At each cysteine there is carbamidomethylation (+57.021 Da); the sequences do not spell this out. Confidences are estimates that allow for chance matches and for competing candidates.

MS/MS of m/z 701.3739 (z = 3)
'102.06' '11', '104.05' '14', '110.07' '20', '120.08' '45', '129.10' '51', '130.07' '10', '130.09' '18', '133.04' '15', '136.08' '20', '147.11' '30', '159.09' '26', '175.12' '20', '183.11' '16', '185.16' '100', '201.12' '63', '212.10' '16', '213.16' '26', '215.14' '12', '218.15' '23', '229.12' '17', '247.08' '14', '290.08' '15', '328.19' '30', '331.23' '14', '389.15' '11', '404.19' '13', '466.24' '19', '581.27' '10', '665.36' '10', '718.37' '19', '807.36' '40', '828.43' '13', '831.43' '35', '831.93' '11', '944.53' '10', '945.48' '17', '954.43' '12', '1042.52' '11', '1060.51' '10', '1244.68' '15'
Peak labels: 147.11: y1 +K, 218.15: y2 +A, 331.23: y3 +L, 718.37: y6 +EEE, 831.43: y7 +I, 944.53: y8 +L, 1244.68: y11 +GDK, 945.48: y16^2+, 213.16: b2 +IV, 328.19: b3 +D, 129.10: y1-H2O, 130.09: y1-NH3, 201.12: y2-NH3, 185.16: a2, 229.12: internal-DI, 290.08: internal-CE, 389.15: internal-DIC, 102.06: E immonium, 133.04: C(cam) immonium
Interpretation: IVDICEKGDKLIEEELAK, near certain, 99%
Mods: only the fixed ones
Elemental formula: C91H156N22O32S
Monoisotopic mass: 2101.0977 Da
Error: +1.0 ppm
Share of listed intensity explained: 59%

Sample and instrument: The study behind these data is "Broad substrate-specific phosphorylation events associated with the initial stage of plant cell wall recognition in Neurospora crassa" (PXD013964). Material from Neurospora crassa was analysed. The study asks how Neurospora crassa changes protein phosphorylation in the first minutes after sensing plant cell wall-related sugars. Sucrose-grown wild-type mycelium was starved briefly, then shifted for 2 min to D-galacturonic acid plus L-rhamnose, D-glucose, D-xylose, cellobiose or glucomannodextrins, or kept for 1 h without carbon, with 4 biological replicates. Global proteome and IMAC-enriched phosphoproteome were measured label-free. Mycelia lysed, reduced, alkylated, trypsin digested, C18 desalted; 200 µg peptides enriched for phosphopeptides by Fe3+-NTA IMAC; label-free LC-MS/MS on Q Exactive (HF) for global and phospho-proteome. The sample: strain: FGSC 2489; genotype: wild type; medium: Vogel's salts, pre-grown on 2% sucrose; treatment: D-xylose; dose: 2 mM; time: 2 minute. The digest was prepared with trypsin.